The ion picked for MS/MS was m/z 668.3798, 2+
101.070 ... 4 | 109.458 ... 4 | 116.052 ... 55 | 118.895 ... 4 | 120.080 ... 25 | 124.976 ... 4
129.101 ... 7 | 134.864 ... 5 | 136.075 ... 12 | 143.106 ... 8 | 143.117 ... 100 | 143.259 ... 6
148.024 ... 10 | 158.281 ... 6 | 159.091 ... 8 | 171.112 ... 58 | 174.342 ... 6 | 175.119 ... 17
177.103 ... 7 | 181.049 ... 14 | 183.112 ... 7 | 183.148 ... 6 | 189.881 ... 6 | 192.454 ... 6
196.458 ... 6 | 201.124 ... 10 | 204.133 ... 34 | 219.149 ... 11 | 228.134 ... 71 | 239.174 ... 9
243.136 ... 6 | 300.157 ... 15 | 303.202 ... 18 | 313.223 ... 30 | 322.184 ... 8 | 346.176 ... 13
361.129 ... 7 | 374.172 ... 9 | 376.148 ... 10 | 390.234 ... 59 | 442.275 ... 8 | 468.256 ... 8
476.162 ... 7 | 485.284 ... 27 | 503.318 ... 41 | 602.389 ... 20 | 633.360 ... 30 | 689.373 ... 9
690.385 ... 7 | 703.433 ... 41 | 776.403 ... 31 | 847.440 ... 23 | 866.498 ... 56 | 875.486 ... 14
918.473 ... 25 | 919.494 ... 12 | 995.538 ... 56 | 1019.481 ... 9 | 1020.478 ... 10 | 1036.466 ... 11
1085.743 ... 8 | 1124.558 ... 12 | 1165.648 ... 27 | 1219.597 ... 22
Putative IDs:
* GLGLEYTVISVGK | confident
Mods: none; Chemical formula: C61H102N14O19; Calculated monoisotopic mass: 1334.7446 Da; Share of listed intensity explained: 52%; Bond coverage: 10 of 12; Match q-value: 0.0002
Assignments:
129.101: y1-H2O
136.075: Imm-Y
143.117: a2
171.112: b2
183.112: int. TV-H2O
201.124: int. TV
204.133: y2
228.134: b3
243.136: int. LE
300.157: int. GLE
303.202: y3
390.234: y4
503.318: y5
602.389: y6
703.433: y7
866.498: y8
995.538: y9
1165.648: y11

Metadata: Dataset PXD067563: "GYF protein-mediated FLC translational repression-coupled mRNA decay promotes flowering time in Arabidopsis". The biological source of the sample is Arabidopsis thaliana. Recorded for this sample: material: seedlings; time: 1 week old; genotype: wild type; treatment: GFP-Trap pull-down; extract: GFP-Trap immunoprecipitate, on-bead digest. The sample was digested using trypsin. Fragment spectra were generated by HCD and measured on Orbitrap Eclipse.